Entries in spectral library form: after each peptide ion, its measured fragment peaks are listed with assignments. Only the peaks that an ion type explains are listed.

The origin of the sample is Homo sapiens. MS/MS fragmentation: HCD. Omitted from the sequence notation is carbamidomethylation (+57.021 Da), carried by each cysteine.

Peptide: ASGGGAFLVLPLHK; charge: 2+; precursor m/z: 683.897
110.072[3] [immonium H],120.082[7] [immonium F],129.103[3] [y1-H2O],131.082[4] [a2],147.113[8] [y1],159.078[4] [b2]
198.088[4] [b3-H2O],243.109[5] [int(GGGA)],266.163[5] [y2-H2O],284.172[10] [y2],312.131[19] [b5-H2O],330.142[7] [b5]
373.183[5] [a6],383.169[23] [b6-H2O],401.179[17] [b6],494.310[100] [y4],530.234[9] [b7-H2O],548.248[21] [b7]
604.864[18] [y12++],607.393[56] [y5],643.322[7] [b8-H2O],661.334[21] [b8],706.459[47] [y6],760.401[23] [b9]
819.546[58] [y7],873.483[9] [b10],966.618[49] [y8]
Confidence: almost certain

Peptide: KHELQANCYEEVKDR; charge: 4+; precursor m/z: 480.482
133.043[28] [immonium C(cam)],136.076[69] [immonium Y],175.119[100] [y1],186.088[12] [int(AN)],249.134[26] [b2-NH3],259.158[18] [y4++]
266.161[27] [b2],267.108[18] [int(HE)],275.081[14] [int(NC)],290.145[40] [y2],377.192[41] [b3-H2O],378.174[15] [b3-NH3]
379.195[22] [y6-H2O++],395.204[22] [b3],418.240[59] [y3],469.731[21] [y7++],517.309[47] [y4],549.747[36] [y8++]
606.768[15] [y9++],646.351[59] [y5],757.388[23] [y6-H2O],775.393[74] [y6],938.457[41] [y7]
Confidence: almost certain

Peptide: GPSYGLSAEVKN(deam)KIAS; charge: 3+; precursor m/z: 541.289
127.088[80] [a2],136.077[20] [immonium Y],143.119[16] [int(GL-CO)],155.082[54] [b2],157.099[5] [int(PS-CO)],159.078[6] [y2-H2O]
171.114[7] [int(GL)],185.094[7] [int(PS)],221.094[6] [int(YG)],223.109[42] [int(SY-CO)],224.104[15] [b3-H2O],242.115[38] [b3]
251.104[14] [int(SY)],258.147[8] [y5-H2O++],288.121[7] [int(SAE)],290.115[13] [int(SYG-H2O)],308.126[30] [int(SYG)],334.179[5] [int(YGL)]
380.734[13] [y7++],480.774[8] [y9++],515.283[11] [y5-H2O],522.282[23] [y15+++],524.291[43] [y10++],533.296[32] [y5]
580.833[28] [y11++],600.341[9] [y12-H2O++],600.845[10] [y12-H2O++ 13C],609.344[100] [y12++],661.393[28] [y6],690.876[46] [y13++]
725.385[8] [y14-H2O++],734.392[62] [y14++],760.461[27] [y7],871.497[5] [y8-H2O],889.506[30] [y8],960.538[25] [y9]
1047.574[55] [y10],1217.678[15] [y12]
Confidence: almost certain